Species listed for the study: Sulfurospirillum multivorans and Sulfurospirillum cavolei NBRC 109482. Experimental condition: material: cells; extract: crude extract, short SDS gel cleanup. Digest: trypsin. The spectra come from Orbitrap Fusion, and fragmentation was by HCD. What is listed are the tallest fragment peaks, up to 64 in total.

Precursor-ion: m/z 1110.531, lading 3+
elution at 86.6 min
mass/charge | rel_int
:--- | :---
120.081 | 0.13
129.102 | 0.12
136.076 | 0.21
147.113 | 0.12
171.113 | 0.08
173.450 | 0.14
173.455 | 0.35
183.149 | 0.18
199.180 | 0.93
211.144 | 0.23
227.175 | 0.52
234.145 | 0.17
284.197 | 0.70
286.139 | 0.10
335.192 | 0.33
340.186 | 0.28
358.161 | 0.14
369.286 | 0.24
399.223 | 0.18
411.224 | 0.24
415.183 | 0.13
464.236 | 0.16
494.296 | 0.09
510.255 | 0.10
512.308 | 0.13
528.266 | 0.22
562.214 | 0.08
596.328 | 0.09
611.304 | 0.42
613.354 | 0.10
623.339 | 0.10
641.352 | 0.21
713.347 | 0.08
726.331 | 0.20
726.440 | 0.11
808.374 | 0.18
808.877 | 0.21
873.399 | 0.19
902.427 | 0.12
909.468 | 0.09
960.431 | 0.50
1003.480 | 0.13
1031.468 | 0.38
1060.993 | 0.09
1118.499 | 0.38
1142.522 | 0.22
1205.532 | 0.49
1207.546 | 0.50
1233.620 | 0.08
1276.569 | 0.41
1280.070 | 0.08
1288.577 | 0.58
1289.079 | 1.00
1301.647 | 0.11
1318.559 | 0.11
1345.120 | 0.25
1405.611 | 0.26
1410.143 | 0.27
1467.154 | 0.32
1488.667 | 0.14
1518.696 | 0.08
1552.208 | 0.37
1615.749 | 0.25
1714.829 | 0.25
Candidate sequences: {"LLGLDELYEYDRYAPLEASSASFDFETSK": "99%"}
Modifications: none
Formula: C151H221N33O52
Monoisotopic mass: 3328.5663 Da
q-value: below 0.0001
Protein match: Oligoendopeptidase F (SMUL_2275, A0AA86APZ7)
Protein positions: 270-298
Protein's organism: Sulfurospirillum multivorans
Measured neutral mass: 3328.571 Da
Fragment matches:
147.113 y(1)
234.145 y(2)
335.192 y(3)
464.236 y(4)
611.304 y(5)
726.331 y(6)
873.399 y(7)
960.431 y(8)
1031.468 y(9)
1118.499 y(10)
1205.532 y(11)
1276.569 y(12)
1405.611 y(13)
1518.696 y(14)
1615.749 y(15)
808.374 y(15)++
1003.480 y(18)++
1060.993 y(19)++
1142.522 y(20)++
1288.577 y(22)++
1345.120 y(23)++
1467.154 y(25)++
1552.208 y(27)++
227.175 b(2)
284.197 b(3)
512.308 b(5)
641.352 b(6)
1714.829 b(14)
129.102 y(1)-H2O
1280.070 y(22)-NH3++
494.296 b(5)-H2O
623.339 b(6)-H2O
199.180 a(2)
613.354 a(6)
171.113 internal-LG
183.149 internal-PL-CO
211.144 internal-PL
286.139 internal-GLD
340.186 internal-PLE
358.161 internal-LDE
399.223 internal-LGLD
411.224 internal-APLE
415.183 internal-GLDE
120.081 imm F
136.076 imm Y
808.877 y(15)++ isotope
1289.079 y(22)++ isotope